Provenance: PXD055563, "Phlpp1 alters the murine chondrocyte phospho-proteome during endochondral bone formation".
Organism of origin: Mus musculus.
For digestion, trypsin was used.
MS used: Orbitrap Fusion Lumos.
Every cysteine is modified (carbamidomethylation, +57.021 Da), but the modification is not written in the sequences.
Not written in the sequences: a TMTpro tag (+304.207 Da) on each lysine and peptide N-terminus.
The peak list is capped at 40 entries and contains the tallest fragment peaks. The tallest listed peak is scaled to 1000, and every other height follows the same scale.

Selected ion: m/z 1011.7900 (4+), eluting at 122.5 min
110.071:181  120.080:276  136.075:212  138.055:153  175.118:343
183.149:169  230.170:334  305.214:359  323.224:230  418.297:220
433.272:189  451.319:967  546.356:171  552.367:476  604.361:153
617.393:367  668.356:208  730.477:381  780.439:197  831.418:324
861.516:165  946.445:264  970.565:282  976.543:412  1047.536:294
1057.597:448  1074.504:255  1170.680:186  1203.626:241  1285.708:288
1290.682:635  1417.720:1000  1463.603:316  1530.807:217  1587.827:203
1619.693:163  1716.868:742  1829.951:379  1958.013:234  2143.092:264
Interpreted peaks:
* 451.319 = y1
* 780.439 = y4
* 1290.682 = y9
* 604.361 = b3
* 1047.536 = b7
* 1203.626 = b9
* 1417.720 = b11
* 1530.807 = b12
* 1587.827 = b13
* 1716.868 = b14
* 1829.951 = b15
* 1958.013 = b16
* 2143.092 = b18
* 305.214 = tag ion
Proposed peptide: ALDRN(deam)GDGVVDIGELQQGLQSLGIPLGQDAEEK (fairly high, 85%)
PTMs: deamidation on N5 | Molecular formula: C161[13C]14H289N43[15N]4O61 | Calculated mass: 4043.1308 Da | Precursor mass error: +0.0 ppm | Intensity explained: 46% | Backbone bonds with an ion: 13 of 32 | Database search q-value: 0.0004 | Protein's organism: Mus musculus